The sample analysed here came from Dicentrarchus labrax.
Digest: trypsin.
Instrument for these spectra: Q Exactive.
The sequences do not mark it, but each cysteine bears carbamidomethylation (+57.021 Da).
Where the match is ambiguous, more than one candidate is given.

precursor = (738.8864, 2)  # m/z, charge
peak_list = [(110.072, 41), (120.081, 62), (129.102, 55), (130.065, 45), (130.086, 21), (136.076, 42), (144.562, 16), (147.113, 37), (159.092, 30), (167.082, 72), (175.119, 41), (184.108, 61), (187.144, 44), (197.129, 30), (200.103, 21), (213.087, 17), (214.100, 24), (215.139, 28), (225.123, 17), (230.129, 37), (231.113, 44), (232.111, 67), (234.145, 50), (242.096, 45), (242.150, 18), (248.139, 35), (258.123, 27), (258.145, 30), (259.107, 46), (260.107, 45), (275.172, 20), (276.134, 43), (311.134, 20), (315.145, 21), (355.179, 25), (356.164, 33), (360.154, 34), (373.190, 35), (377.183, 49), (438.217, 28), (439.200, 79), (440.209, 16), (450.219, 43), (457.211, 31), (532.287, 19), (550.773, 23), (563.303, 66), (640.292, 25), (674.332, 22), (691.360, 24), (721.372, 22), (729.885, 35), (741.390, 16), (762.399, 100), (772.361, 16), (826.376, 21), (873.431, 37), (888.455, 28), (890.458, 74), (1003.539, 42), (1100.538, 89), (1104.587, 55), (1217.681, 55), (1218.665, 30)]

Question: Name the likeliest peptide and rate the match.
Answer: {"QMLTLQAQLSESK": "fairly confident"}

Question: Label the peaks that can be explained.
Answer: y(7) (762.399) | y(8) (890.458) | a(2) (232.111) | y(5) (563.303) | y(11) (1217.681) | y(1)-H2O (129.102) | y(10) (1104.587) | y(2) (234.145) | b(2) (260.107) | b(2)-H2O (242.096) | y(4) (450.219) | y(9) (1003.539) | y(1) (147.113) | y(8)-NH3 (873.431) | parent-H2O++ (729.885) | b(3) (373.190) | b(3)-NH3 (356.164) | b(4)-NH3 (457.211) | b(3)-H2O (355.179) | y(6) (691.360) | y(6)-NH3 (674.332) | y(1)-NH3 (130.086)
Likely interfering peptide: QFTPDVQEAWQK/2 at m/z 738.86, with y(2) (275.172) | b(2) (276.134) | b(3) (377.183) | y(4) (532.287) | y(7) (888.455) | y(9) (1100.538)